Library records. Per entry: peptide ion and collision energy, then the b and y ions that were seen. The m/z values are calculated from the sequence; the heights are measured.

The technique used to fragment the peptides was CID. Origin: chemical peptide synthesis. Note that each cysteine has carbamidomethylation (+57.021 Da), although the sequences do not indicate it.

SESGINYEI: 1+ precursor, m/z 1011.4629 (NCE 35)
[424.208,1] [y3]
[474.219,5] [b5]
[538.251,20] [y4]
[588.262,18] [b6]
[651.335,3] [y5]
[708.356,7] [y6]
[751.326,76] [b7]
[795.388,48] [y7]
[880.368,100] [b8]

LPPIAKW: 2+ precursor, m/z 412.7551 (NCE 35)
[205.097,5] [y1]
[211.144,26] [b2]
[308.197,18] [b3]
[310.710,2] [b6(2+)]
[333.192,2] [y2]
[356.213,44] [y6(2+)]
[404.229,28] [y3]
[492.318,5] [b5]
[517.313,3] [y4]
[614.366,100] [y5]
[620.413,6] [b6]
[711.419,4] [y6]

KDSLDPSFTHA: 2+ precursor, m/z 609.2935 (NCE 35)
[227.114,10] [y2]
[244.129,5] [b2]
[328.162,5] [y3]
[330.161,3] [y6(2+)]
[331.161,1] [b3]
[444.245,4] [b4]
[445.716,4] [b8(2+)]
[475.230,3] [y4]
[487.733,2] [y9(2+)]
[496.240,6] [b9(2+)]
[545.246,1] [y10(2+)]
[559.272,71] [b5]
[562.262,4] [y5]
[564.770,27] [b10(2+)]
[659.315,100] [y6]
[743.357,2] [b7]
[774.342,17] [y7]
[887.426,4] [y8]
[890.425,8] [b8]
[974.458,19] [y9]
[991.473,22] [b9]
[1089.485,24] [y10]

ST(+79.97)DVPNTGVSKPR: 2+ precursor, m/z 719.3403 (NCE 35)
[269.053,3] [b2]
[272.172,11] [y2]
[384.080,7] [b3]
[400.267,4] [y3]
[478.270,53] [y9(2+)]
[483.149,19] [b4]
[487.299,13] [y4]
[527.804,94] [y10(2+)]
[580.201,2] [b5]
[585.317,38] [y11(2+)]
[586.367,3] [y5]
[632.284,3] [b12(2+)]
[643.389,10] [y6]
[744.436,4] [y7]
[795.292,1] [b7]
[858.479,4] [y8]
[951.382,1] [b9]
[955.532,100] [y9]
[1054.600,3] [y10]
[1166.509,4] [b11]

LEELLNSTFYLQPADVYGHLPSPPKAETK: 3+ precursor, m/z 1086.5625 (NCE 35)
[372.177,3] [b3]
[448.240,2] [y4]
[477.766,1] [y9(2+)]
[485.261,6] [b4]
[598.345,7] [b5]
[631.349,2] [y12(2+)]
[712.388,7] [b6]
[762.414,5] [y14(2+)]
[770.441,9] [y7]
[799.420,4] [b7]
[819.928,4] [y15(2+)]
[855.446,2] [y16(2+)]
[857.473,2] [y8]
[900.467,4] [b8]
[903.973,70] [y17(2+)]
[954.525,22] [y9]
[968.002,16] [y18(2+)]
[1024.544,42] [y19(2+)]
[1047.536,5] [b9]
[1067.609,8] [y10]
[1106.076,40] [y20(2+)]
[1152.581,2] [b20(2+)]
[1179.610,48] [y21(2+)]
[1201.107,2] [b21(2+)]
[1204.668,2] [y11]
[1210.599,5] [b10]
[1230.134,43] [y22(2+)]
[1244.623,2] [b22(2+)]
[1261.690,8] [y12]
[1273.650,50] [y23(2+)]
[1323.683,8] [b11]
[1330.671,100] [y24(2+)]
[1341.676,1] [b24(2+)]
[1387.213,41] [y25(2+)]
[1405.724,2] [b25(2+)]
[1424.753,3] [y13]
[1441.242,2] [b26(2+)]
[1443.755,11] [y26(2+)]
[1451.742,7] [b12]
[1505.763,4] [b27(2+)]
[1508.277,7] [y27(2+)]
[1523.822,4] [y14]
[1556.287,2] [b28(2+)]
[1806.938,1] [y17]

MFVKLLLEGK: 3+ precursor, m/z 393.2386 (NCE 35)
[204.134,4] [y2]
[279.116,7] [b2]
[280.176,2] [y5(2+)]
[333.177,2] [y3]
[336.718,1] [y6(2+)]
[366.727,3] [b6(2+)]
[400.766,3] [y7(2+)]
[446.261,6] [y4]
[450.300,55] [y8(2+)]
[523.834,100] [y9(2+)]
[559.345,2] [y5]
[672.429,3] [y6]